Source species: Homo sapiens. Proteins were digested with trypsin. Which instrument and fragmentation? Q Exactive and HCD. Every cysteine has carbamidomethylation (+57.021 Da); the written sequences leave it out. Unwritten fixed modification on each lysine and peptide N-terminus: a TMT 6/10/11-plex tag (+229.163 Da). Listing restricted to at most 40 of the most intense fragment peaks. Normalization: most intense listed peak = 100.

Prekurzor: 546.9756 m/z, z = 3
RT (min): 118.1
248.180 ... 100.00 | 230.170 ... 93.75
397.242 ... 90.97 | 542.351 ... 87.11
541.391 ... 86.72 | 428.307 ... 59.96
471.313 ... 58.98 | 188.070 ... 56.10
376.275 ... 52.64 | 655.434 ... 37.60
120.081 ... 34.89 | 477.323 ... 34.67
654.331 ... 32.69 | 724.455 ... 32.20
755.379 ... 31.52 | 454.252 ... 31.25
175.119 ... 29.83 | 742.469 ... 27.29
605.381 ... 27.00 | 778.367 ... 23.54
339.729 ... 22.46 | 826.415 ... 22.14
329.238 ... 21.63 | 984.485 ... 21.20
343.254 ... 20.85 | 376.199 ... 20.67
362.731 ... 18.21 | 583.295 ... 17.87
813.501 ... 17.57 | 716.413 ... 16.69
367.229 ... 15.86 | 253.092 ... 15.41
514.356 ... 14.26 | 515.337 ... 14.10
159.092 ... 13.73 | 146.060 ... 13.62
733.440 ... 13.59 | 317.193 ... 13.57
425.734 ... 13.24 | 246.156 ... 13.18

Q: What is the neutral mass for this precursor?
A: 1637.905 Da, i.e. (m/z − 1.00728) × 3.

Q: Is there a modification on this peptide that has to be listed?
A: No, none.

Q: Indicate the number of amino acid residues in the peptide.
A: It has 14 residues.

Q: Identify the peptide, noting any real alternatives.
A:
  LQALSAATAEHAAR	very strong, 99%

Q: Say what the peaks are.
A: y1 175.119; tag ion 230.170; y2 246.156; y3 317.193; b1 343.254; y4 454.252; b2 471.313; a3 514.356; b3 542.351; y5 583.295; y6 654.331; b4 655.434; b5-H2O 724.455; b5 742.469; y7 755.379; b6 813.501; y8 826.415; y10 984.485

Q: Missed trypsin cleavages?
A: None present.